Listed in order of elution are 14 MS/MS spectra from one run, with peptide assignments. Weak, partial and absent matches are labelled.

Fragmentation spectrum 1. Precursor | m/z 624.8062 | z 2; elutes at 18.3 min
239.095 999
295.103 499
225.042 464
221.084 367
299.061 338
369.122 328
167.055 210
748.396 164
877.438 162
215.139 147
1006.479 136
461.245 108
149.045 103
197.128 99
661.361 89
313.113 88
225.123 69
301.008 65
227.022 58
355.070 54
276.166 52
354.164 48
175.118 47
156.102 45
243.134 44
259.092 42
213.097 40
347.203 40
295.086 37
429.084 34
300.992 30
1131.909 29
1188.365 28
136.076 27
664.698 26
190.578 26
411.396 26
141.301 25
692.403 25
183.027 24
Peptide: ELEESK(lac)NATR [highly likely]
Labelled peaks:
y1 175.118
a2 215.139
b2-H2O 225.123
b2 243.134
y2 276.166
y3 347.203
b3-H2O 354.164
y4 461.245
y5 661.361
y6 748.396
y7 877.438
y8 1006.479

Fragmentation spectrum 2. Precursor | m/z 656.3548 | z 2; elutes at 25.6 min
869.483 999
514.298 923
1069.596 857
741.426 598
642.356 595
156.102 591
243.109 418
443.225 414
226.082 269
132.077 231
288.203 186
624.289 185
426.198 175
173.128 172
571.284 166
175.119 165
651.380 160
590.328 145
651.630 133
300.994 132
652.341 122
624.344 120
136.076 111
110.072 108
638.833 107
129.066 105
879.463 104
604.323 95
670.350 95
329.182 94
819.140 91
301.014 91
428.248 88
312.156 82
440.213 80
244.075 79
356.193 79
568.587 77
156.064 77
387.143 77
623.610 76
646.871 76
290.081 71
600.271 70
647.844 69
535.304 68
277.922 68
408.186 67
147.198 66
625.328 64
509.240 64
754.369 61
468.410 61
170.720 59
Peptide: NQK(lac)QVQPEIR [highly likely]
Labelled peaks:
y1 175.119
b2-NH3 226.082
b2 243.109
y2 288.203
QK(lac) internal 329.182
QVQ internal 356.193
b3-NH3 426.198
K(lac)QV internal 428.248
b3 443.225
y4 514.298
y8 2+ 535.304
b4 571.284
y9-H2O 2+ 590.328
y5-H2O 624.344
y5-NH3 625.328
y5 642.356
p-NH3 2+ 647.844
b5-H2O 652.341
b5 670.350
y6 741.426
y7 869.483
y8 1069.596

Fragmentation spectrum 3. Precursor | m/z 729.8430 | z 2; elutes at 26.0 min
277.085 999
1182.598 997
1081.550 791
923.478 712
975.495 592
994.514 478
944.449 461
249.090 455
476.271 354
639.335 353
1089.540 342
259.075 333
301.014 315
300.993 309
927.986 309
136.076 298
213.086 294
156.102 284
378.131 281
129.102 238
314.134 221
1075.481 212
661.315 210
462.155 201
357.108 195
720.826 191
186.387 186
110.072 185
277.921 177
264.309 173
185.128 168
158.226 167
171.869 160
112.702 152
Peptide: M(ox)ETSAGNLYK(lac)EK [highly likely]
Labelled peaks:
y1-H2O 129.102
Imm-Y 136.076
b2-CH4SO 213.086
a2 249.090
b2-H2O 259.075
b2 277.085
b3-CH4SO 314.134
b3 378.131
y3 476.271
y4 639.335
y7 923.478
y8 994.514
y9 1081.550
y10 1182.598

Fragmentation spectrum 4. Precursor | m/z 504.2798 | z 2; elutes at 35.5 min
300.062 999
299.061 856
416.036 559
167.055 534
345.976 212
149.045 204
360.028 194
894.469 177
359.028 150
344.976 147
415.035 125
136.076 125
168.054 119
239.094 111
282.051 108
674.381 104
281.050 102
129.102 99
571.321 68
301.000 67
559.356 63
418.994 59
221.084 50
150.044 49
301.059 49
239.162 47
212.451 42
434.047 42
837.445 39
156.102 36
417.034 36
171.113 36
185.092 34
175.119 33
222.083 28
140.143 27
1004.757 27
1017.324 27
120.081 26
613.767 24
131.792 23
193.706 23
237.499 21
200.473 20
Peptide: LGYDAK(lac)LR [about even]
Labelled peaks:
Imm-Y 136.076
b2 171.113
y1 175.119
y4 559.356
y5 674.381
y6 837.445
y7 894.469

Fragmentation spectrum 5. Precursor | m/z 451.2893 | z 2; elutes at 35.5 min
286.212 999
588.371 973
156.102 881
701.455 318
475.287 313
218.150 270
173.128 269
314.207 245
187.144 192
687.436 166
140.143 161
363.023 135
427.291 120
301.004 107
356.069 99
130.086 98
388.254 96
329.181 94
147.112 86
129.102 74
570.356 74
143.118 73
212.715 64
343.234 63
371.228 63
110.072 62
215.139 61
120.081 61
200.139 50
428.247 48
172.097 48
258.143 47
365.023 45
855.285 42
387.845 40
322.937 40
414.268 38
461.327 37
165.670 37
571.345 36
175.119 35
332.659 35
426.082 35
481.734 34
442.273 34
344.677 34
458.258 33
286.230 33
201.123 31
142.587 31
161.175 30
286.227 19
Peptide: K(lac)LLSGIAK [highly likely]
Labelled peaks:
y1-H2O 129.102
y1-NH3 130.086
y1 147.112
a1 173.128
y2-H2O 200.139
y2-NH3 201.123
y2 218.150
LSG internal 258.143
a2 286.212
b2 314.207
SGIA internal 329.181
y4-NH3 371.228
y4 388.254
b3 427.291
y5-NH3 458.258
y5 475.287
y6-H2O 570.356
b5 571.345
y6 588.371
y7 701.455

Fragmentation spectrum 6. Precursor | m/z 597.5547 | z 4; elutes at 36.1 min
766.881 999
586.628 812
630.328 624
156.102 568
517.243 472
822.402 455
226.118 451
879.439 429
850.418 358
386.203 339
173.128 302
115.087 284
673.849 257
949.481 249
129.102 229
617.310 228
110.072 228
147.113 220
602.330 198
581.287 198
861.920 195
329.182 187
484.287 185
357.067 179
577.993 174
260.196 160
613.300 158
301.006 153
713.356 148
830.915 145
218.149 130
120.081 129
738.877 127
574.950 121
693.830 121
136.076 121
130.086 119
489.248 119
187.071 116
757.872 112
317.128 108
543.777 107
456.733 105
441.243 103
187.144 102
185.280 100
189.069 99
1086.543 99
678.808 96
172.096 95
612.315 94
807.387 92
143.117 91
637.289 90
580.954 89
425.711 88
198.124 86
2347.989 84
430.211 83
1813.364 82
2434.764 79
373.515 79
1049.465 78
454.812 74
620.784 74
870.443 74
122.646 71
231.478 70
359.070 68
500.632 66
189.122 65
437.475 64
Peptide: K(lac)QGMLPQGEIFHVHNDSHLK [highly likely]
Labelled peaks:
Imm-H 110.072
Imm-F 120.081
y1-H2O 129.102
y1-NH3 130.086
y1 147.113
a1 173.128
GE internal 187.071
GM internal 189.069
PQ-CO internal 198.124
PQ internal 226.118
y2 260.196
QGM internal 317.128
b2 329.182
b3 386.203
y7 2+ 425.711
QGML internal 430.211
b8 2+ 456.733
y4 484.287
a4 489.248
b4 517.243
y9 2+ 543.777
y15 3+ 586.628
a5 602.330
b5-H2O 612.315
b5-NH3 613.300
y10 2+ 617.310
b5 630.328
y11 2+ 673.849
y6 713.356
y13-H2O 2+ 757.872
y13 2+ 766.881
y14-NH3 2+ 822.402
y14 2+ 830.915
y7 850.418
y15 2+ 879.439
y8 949.481
y9 1086.543

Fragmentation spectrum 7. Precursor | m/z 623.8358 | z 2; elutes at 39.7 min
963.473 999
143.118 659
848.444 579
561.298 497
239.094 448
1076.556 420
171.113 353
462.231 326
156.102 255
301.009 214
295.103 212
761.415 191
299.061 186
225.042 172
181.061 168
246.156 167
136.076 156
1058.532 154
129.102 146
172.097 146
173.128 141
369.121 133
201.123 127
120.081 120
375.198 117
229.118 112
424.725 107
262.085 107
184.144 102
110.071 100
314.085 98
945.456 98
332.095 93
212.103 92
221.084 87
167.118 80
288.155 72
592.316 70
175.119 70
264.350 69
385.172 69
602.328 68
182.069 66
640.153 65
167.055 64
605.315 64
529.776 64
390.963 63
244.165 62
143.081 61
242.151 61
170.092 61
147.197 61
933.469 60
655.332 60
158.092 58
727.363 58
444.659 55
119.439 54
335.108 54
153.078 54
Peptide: GIIDSK(lac)VSEAR [highly likely]
Labelled peaks:
a2 143.118
y1-NH3 158.092
b2 171.113
y1 175.119
ID-CO internal 201.123
ID internal 229.118
y2 246.156
SK(lac) internal 288.155
y3 375.198
y7 2+ 424.725
y4 462.231
y9-H2O 2+ 529.776
y5 561.298
y6 761.415
y7 848.444
y8-H2O 945.456
y8 963.473
y9 1076.556

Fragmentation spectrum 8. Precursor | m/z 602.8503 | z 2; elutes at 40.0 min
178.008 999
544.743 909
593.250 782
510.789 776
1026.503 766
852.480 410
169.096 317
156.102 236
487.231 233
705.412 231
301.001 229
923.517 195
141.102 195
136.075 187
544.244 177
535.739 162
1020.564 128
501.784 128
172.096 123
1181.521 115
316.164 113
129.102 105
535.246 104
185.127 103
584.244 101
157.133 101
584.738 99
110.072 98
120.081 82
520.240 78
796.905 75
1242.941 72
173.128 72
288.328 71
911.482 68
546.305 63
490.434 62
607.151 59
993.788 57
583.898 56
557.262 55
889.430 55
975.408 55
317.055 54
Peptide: LAPAFTSGK(lac)IK [more likely than not]; alternatively LAPAFTSGKIK(lac) [less likely]
Too few site-determining ions to place the modification firmly.
Labelled peaks for the leading candidate:
Imm-F 120.081
y1-H2O 129.102
a2 157.133
b2 185.127
PAF internal 316.164
y9-H2O 2+ 501.784
y9 2+ 510.789
y10 2+ 546.305
y6 705.412
y7 852.480
y8 923.517
y9 1020.564

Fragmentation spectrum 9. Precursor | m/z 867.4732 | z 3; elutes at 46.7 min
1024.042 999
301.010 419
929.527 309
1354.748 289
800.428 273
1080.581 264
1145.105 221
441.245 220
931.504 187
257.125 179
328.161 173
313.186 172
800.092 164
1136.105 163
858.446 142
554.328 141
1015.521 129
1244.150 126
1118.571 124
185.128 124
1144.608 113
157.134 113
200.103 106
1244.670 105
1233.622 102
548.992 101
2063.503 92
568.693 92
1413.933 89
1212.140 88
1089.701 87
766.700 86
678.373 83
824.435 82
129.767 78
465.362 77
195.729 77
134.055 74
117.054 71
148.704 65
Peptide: IAQQIGQELQHPSQIPEKATLAK(lac) [less likely]; alternatively IAQQIGQELQHPSQIPEK(lac)ATLAK [less likely]
Too few site-determining ions to place the modification firmly.
Labelled peaks for the leading candidate:
a2 157.134
b2 185.128
AQ internal 200.103
QQ internal 257.125
b3 313.186
AQQ internal 328.161
b4 441.245
b5 554.328
y8 929.527
y16 2+ 931.504
y18-NH3 2+ 1015.521
y18 2+ 1024.042
y19 2+ 1080.581
y20-NH3 2+ 1136.105
y20 2+ 1144.608
y20 2+ 13C 1145.105
y22 2+ 1244.150
y12 1354.748

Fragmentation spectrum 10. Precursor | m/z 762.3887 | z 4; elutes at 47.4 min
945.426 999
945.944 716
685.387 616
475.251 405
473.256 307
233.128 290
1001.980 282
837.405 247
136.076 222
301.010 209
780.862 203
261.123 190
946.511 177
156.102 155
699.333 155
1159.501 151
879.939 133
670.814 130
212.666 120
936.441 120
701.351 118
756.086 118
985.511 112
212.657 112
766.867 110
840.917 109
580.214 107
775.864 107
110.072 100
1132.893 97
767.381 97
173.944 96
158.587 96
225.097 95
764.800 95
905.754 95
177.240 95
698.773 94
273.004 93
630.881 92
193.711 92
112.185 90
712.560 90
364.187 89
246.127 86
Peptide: SHQLAHEAHEK(lac)GYLTDIVPYPIPGSSK [less likely]
Labelled peaks:
Imm-H 110.072
Imm-Y 136.076
b2 225.097
PY-CO internal 233.128
PY internal 261.123
y9 2+ 473.256
y5 475.251
b11 2+ 670.814
y7 685.387
b12 2+ 699.333
b18 3+ 701.351
b13 2+ 780.862
b14 2+ 837.405
b16-H2O 2+ 936.441
b17 2+ 1001.980

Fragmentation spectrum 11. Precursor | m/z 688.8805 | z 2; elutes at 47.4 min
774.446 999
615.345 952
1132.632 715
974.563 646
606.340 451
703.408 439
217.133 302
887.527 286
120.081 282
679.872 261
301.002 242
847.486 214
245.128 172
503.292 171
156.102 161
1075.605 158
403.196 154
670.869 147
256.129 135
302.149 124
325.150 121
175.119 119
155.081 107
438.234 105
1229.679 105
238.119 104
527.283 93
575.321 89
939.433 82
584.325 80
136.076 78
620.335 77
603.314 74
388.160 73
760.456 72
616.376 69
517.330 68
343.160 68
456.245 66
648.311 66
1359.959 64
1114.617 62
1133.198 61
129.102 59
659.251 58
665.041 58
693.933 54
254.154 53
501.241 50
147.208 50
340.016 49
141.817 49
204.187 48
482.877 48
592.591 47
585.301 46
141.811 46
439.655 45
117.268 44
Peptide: FPGTSIASLK(lac)QR [highly likely]
Labelled peaks:
Imm-F 120.081
PG internal 155.081
y1 175.119
a2 217.133
PGT-H2O internal 238.119
b2 245.128
PGT internal 256.129
b3 302.149
PGTS internal 343.160
b4 403.196
PGTSI internal 456.245
y3 503.292
PGTSIA internal 527.283
a6 575.321
b6-H2O 585.301
b6 603.314
y11-H2O 2+ 606.340
y11 2+ 615.345
y4 616.376
p-H2O 2+ 679.872
y5 703.408
y6 774.446
y7 887.527
y8 974.563
y9 1075.605
y10-H2O 1114.617
y10 1132.632
y11 1229.679

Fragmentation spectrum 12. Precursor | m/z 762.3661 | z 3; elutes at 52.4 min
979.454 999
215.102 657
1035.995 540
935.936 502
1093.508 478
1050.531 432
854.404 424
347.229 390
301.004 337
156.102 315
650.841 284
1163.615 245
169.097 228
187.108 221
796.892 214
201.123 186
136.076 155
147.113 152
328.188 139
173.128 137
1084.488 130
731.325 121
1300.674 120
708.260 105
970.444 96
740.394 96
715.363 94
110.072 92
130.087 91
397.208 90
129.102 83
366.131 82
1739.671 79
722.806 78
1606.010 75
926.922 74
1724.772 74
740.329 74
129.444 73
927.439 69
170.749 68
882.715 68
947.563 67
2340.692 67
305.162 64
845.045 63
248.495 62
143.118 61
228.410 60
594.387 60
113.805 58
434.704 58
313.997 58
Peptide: VDLSYDYEHLGDDTTTLK(lac)K [highly likely]
Labelled peaks:
Imm-H 110.072
y1-H2O 129.102
y1-NH3 130.087
Imm-Y 136.076
y1 147.113
LS-CO internal 173.128
a2 187.108
LS internal 201.123
b2 215.102
b3 328.188
y2 347.229
SYD internal 366.131
b4-H2O 397.208
y11 2+ 650.841
y12 2+ 715.363
y13 2+ 796.892
y14 2+ 854.404
y15 2+ 935.936
y16-H2O 2+ 970.444
y16 2+ 979.454
y17 2+ 1035.995
y9 1050.531
y18 2+ 1093.508
y10 1163.615
y11 1300.674

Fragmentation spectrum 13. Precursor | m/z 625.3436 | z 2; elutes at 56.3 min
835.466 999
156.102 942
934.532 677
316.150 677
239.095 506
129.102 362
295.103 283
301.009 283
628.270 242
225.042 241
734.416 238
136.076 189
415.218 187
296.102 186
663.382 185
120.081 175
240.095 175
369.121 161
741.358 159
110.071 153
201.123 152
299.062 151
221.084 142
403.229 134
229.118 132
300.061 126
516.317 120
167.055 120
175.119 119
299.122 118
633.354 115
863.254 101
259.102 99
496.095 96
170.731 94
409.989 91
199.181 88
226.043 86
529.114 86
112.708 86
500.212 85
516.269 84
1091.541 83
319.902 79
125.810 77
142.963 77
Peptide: DK(lac)VTAFIVER [highly likely]
Labelled peaks:
Imm-F 120.081
y1 175.119
b2-NH3 299.122
b2 316.150
y3 403.229
b3 415.218
b4 516.269
y4 516.317
y5 663.382
y6 734.416
y7 835.466
y8 934.532

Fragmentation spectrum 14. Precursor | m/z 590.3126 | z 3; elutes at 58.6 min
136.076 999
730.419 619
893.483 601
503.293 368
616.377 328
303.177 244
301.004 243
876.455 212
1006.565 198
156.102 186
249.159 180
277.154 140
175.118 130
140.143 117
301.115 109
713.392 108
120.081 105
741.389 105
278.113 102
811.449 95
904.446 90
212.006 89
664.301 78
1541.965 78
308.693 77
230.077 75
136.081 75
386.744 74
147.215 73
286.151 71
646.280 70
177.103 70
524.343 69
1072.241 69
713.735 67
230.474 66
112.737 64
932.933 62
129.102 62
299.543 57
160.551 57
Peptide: YLNDASVLYNLK(lac)QR [highly likely]
Labelled peaks:
Imm-Y 136.076
y1 175.118
ND internal 230.077
a2 249.159
b2 277.154
YN internal 278.113
y2-NH3 286.151
NDA internal 301.115
y2 303.177
y4 2+ 308.693
y3 503.293
y4 616.377
b6-H2O 646.280
y5-NH3 713.392
y5 730.419
y6 893.483
y7 1006.565

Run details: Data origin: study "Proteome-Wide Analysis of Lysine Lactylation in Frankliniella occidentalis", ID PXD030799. The material is from Frankliniella sp. BIOUG14947-G11. Recorded for this sample: material: whole insect; extract: anti-lactyllysine immunoaffinity enrichment. The protease used was trypsin. Instrument used: Q Exactive HF. Fragmentation used: HCD.